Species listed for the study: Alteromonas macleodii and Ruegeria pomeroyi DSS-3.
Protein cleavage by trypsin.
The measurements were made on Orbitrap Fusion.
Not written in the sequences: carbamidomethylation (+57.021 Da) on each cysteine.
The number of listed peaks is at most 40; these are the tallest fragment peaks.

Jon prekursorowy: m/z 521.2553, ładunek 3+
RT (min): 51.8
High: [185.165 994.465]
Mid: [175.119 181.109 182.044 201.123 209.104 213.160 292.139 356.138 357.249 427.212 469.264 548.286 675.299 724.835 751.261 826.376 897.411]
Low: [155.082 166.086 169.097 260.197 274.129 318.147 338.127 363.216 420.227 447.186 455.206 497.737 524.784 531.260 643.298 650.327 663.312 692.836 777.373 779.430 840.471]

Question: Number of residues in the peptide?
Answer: It contains 13 residues.

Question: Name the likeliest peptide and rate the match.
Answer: IVM[Oxidation]AHPAYDQCIK - 0.99

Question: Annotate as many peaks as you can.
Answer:
ion	m/z
y8	994.465
a2	185.165
int M[Oxidation]AH	356.138
y6	826.376
int AH	209.104
y11^2	675.299
b2	213.160
y7	897.411
y4	548.286
int AH-CO	181.109
y12^2	724.835
int VM[Oxidation]AH	455.206
y8^2	497.737
y4-NH3	531.260
y2	260.197
y12-CH4SO^2	692.836
y3	420.227
y11-CH4SO^2	643.298
y5	663.312
int PA	169.097
int PAYD	447.186
int VM[Oxidation]A	318.147

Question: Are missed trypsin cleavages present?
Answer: None present.

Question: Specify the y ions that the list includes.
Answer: y2, y3, y4, y5, y6, y7, y8, y11 and y12.